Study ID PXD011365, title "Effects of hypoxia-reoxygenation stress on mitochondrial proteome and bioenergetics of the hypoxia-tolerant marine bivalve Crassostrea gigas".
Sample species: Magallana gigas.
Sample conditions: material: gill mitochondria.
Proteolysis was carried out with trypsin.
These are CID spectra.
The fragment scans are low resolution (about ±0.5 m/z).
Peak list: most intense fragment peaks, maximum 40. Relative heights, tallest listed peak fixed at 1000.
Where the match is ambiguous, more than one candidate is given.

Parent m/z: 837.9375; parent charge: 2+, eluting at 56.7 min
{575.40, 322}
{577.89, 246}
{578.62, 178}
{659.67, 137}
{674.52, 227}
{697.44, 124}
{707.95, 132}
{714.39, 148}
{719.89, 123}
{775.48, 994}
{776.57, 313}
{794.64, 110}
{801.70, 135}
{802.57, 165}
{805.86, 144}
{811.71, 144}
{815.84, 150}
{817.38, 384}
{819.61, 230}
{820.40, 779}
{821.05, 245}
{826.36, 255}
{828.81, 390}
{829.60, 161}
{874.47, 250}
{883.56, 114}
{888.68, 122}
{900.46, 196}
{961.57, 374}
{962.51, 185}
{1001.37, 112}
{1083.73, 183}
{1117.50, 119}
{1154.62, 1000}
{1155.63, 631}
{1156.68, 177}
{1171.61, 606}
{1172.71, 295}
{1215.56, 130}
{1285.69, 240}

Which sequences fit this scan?
FIENPISVTVDQNAK [secure, 99%]

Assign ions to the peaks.
y_5 at 575.40, y_6 at 674.52, b_6-NH3 at 697.44, y_13++ at 707.95, b_6 at 714.39, y_7 at 775.48, y_7 isotope at 776.57, prec-H2O++ at 828.81, y_8 at 874.47, b_8-NH3 at 883.56, b_8 at 900.46, y_9 at 961.57, y_9 isotope at 962.51, b_10-NH3 at 1083.73, y_11 at 1171.61, y_11 isotope at 1172.71, b_11 at 1215.56, y_12 at 1285.69